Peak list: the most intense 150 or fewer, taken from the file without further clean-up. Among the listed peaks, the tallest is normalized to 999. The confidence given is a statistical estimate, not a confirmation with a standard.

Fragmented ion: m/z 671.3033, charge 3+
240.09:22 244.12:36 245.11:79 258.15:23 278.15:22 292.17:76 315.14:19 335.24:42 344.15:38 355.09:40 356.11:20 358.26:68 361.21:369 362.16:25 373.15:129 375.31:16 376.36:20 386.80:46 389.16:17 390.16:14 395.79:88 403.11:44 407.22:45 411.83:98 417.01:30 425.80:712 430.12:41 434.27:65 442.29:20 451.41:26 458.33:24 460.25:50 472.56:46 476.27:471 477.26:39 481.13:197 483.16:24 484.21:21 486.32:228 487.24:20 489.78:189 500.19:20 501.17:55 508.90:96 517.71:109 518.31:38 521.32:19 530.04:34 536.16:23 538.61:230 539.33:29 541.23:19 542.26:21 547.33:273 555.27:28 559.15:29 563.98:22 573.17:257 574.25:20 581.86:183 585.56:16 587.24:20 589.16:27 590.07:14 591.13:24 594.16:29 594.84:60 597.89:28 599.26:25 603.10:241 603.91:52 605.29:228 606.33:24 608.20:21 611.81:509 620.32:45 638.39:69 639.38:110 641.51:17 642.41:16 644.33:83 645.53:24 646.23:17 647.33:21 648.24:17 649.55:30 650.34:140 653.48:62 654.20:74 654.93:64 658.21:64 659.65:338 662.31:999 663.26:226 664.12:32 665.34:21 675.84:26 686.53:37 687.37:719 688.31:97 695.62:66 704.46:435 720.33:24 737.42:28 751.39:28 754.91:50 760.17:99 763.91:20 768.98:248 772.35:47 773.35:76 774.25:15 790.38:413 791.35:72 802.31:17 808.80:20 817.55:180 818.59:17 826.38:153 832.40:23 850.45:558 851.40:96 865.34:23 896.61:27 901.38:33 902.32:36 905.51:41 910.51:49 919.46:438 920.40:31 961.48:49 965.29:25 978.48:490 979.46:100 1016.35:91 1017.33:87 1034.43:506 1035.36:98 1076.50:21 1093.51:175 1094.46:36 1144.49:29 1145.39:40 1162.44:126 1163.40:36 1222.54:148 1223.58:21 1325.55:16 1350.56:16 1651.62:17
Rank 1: (tmt)-QQSNYQDEQGEDWR (0.99)
Modifications: a TMT 6/10/11-plex tag on the N-terminus
Molecular formula: C81[13C]4H123N24[15N]O32
Precursor mass error: +0.5 ppm
Intensity explained: 67%
Cleavages seen: 12 of 13
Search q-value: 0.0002
Measured neutral mass: 2010.888 Da
Peak identities: 662.31: y5, 687.37: b4, 425.80: b5++, 850.45: b5, 611.81: b8++, 1034.43: y8, 978.48: b6, 476.27: y3, 919.46: b13++ or y7, 704.46: b10++, 790.38: y6, 361.21: y2, 547.33: b7++, 768.98: b11++, 486.32: b2, 605.29: y4, 489.78: b6++, 581.86: y9++, 817.55: b12-H2O++, 1093.51: b7, 826.38: b12++, 1222.54: b8, 1162.44: y9, 517.71: y8++, 979.46: b6 isotope, 1035.36: y8 isotope, 688.31: b4 isotope, 851.40: b5 isotope, 508.90: y8-H2O++, 395.79: y6++, 644.33: y5-H2O, 773.35: y6-NH3, 791.35: y6 isotope, 358.26: b1, 460.25: y7++, 961.48: b6-NH3, 772.35: y6-H2O, 477.26: y3 isotope, 1163.40: y9 isotope, 1094.46: b7 isotope, 1144.49: y9-H2O, 675.84: b9++, 362.16: y2 isotope, 606.33: y4 isotope, 720.33: y11++, 645.53: y5-H2O isotope, 832.40: b5-H2O, 1076.50: b7-NH3, 1223.58: b8 isotope, 763.91: y12++, 487.24: b2 isotope, 1325.55: y10, 774.25: y6-NH3 isotope

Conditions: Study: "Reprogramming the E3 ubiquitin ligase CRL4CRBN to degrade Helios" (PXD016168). Sample species: Homo sapiens. Recorded for this sample: run type: fraction series; strain: Jurkat; material: cells; health: T-cell acute lymphoblastic leukemia cell line; time: 4 hours; tmt channels: vehicle (DMSO) x3, ALV1 1 µM, ALV2 1 µM; fraction: 1. Proteins were proteolysed with trypsin. Which instrument and fragmentation? Orbitrap Fusion Lumos and CID. Expect fragment mass errors of up to 0.5 m/z.